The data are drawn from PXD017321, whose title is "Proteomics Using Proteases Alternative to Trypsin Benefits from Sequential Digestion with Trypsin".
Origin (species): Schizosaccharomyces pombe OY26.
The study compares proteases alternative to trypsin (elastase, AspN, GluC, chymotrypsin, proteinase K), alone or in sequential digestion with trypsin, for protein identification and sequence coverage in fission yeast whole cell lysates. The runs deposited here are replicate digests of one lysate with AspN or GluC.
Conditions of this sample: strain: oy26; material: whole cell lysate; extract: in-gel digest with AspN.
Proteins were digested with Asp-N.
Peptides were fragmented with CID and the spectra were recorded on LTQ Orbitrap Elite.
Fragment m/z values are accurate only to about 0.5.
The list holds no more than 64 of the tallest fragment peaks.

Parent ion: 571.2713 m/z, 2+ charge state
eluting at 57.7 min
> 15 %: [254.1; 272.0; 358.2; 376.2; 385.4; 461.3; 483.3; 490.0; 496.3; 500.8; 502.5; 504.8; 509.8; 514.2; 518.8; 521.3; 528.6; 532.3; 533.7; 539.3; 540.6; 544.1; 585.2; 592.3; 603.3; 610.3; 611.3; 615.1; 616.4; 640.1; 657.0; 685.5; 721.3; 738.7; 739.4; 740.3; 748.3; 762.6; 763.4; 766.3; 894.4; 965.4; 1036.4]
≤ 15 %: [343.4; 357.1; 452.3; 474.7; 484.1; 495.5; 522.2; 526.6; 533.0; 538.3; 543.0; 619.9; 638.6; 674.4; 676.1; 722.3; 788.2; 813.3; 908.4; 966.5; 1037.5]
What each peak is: 376.2 -> y4+, 539.3 -> y5+, 610.3 -> y6+, 739.4 -> y7+, 532.3 -> b5+, 603.3 -> b6+, 766.3 -> b7+, 894.4 -> b8+, 965.4 -> b9+, 483.3 -> b9++, 1036.4 -> b10+, 518.8 -> b10++, 358.2 -> y4-H2O+, 521.3 -> y5-H2O+, 272.0 -> b3-H2O+, 585.2 -> b6-H2O+, 748.3 -> b7-H2O+, 514.2 -> b5-H2O+ or y10++, 611.3 -> y6+ iso1, 740.3 -> y7+ iso1, 966.5 -> b9+ iso1, 1037.5 -> b10+ iso1
Top candidate: DSSLEAYKAAS
Match confidence: 0.99
Next best: none in contention
Mods: none
Precursor mass error: -1.6 ppm
Matched intensity: 49%
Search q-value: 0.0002
Species: Schizosaccharomyces pombe
Order not shown by the fragments: D1-L4